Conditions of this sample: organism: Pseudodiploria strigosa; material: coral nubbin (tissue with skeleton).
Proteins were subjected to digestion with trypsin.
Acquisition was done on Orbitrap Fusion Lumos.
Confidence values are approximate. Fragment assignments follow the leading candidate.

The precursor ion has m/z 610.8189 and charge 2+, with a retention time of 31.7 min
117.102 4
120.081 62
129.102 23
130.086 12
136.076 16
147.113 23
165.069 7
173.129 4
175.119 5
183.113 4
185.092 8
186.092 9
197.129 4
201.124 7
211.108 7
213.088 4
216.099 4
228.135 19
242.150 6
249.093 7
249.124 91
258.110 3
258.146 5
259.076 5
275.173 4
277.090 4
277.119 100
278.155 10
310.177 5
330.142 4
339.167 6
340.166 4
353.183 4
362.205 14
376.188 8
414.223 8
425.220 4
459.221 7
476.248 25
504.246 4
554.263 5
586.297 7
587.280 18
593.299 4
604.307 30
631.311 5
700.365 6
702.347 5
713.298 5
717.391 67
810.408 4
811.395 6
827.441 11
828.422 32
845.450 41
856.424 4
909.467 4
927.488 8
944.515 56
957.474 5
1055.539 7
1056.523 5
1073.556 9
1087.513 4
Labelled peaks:
m/z 277.12: b2
m/z 249.12: a2
m/z 717.39: y6
m/z 120.08: immonium F
m/z 944.52: y8
m/z 845.45: y7
m/z 828.42: y7-NH3
m/z 604.31: y5
m/z 476.25: y4
m/z 129.10: y1-H2O
m/z 147.11: y1
m/z 228.14: int. VQ
m/z 587.28: y5-NH3
m/z 362.21: y3
m/z 130.09: y1-NH3
m/z 827.44: y7-H2O
m/z 1073.56: y9
m/z 376.19: b3
m/z 927.49: y8-NH3
m/z 414.22: y7-H2O^2+
m/z 459.22: y4-NH3
m/z 586.30: y5-H2O
m/z 242.15: int. QL
m/z 700.37: y6-NH3
m/z 258.15: y2-NH3
m/z 1056.52: b9-H2O
m/z 330.14: int. QNS
m/z 504.25: b4
m/z 275.17: y2
m/z 216.10: int. SQ
Rank 1: FEVQLQNSQK (prob. 99%)
Modifications: none
Elemental formula: C53H85N15O18
Calculated mass: 1219.6197 Da
Mass error: +2.9 ppm
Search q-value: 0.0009
Neutral mass: 1219.623 Da